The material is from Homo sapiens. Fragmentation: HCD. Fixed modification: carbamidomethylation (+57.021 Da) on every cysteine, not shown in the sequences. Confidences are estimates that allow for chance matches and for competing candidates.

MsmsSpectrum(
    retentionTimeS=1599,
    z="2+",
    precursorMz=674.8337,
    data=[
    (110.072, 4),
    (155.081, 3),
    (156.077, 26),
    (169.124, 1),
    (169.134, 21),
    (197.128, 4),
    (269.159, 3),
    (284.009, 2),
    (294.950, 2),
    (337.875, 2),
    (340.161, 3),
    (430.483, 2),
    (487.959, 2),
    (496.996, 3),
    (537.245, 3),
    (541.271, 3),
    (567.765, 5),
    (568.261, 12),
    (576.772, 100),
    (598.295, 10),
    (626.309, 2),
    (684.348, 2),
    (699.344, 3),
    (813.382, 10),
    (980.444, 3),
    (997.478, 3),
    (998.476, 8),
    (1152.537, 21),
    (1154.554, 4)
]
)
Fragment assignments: 156.077: y(1) +H; 269.159: y(2) +L; 541.271: y(5) +GSQ; 598.295: y(6) +G; 699.344: y(7) +T; 813.382: y(8) +N; 998.476: y(10) +GQ; 1152.537: y(12) +PG; 576.772: y(12)++; 626.309: y(13)++ +V; 197.128: b(2) +PV; 980.444: y(10)-H2O; 567.765: y(12)-H2O++; 568.261: y(12)-NH3++; 169.134: a(2); 155.081: PG internal; 340.161: PGGQ internal; 110.072: immonium H
First choice: PVPGGQNTGGSQLH 99%
Modified residues: none
Calculated monoisotopic mass: 1347.6531 Da
Precursor mass error: -0.2 ppm
Source protein: SH2 domain-containing protein 2A (SH2D2A, Q9NP31)
Precursor neutral mass: 1347.653 Da
Order taken from the database: P3-G4, G5-Q6, G10-Q12